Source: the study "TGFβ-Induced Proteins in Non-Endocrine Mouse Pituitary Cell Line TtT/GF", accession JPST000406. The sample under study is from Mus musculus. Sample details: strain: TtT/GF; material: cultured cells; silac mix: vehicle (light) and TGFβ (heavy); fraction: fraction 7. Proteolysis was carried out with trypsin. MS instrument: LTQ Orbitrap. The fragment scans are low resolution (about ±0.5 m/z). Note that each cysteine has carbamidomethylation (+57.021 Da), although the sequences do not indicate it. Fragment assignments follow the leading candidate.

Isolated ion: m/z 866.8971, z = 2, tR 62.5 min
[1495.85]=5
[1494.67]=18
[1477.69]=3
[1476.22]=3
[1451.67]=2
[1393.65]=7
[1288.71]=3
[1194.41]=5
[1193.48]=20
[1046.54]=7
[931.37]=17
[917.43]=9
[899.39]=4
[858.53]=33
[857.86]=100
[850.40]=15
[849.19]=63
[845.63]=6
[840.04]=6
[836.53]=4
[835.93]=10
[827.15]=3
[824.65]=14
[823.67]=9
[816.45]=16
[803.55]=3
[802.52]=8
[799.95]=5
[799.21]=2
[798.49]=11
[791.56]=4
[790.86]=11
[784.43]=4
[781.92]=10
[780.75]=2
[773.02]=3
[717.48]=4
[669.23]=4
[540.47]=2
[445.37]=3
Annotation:
mz,ion
445.37,y3
816.45,y6
931.37,y7
1193.48,y9
1393.65,y11
1494.67,y12
540.47,b5
802.52,b7
917.43,b8
1451.67,b12
790.86,b13++
1477.69,y12-NH3
784.43,b7-H2O
899.39,b8-H2O
781.92,b13-H2O++
798.49,y13++ or y6-H2O
857.86,precursor-H2O++
803.55,b7 isotope
1194.41,y9 isotope
1495.85,y12 isotope
Top hit: HTTSIFDDFSHYEK(+6.02)
How sure: 99%
Elemental formula: C72[13C]6H107N19O26
Calculated mass: 1731.7836 Da
Precursor mass error: -2.3 ppm
Matched intensity: 56%
Backbone bonds with an ion: 8 of 13
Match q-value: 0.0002
Residues whose order the peaks leave open: H1-T2, S4-I5, F6-D7, F9-H11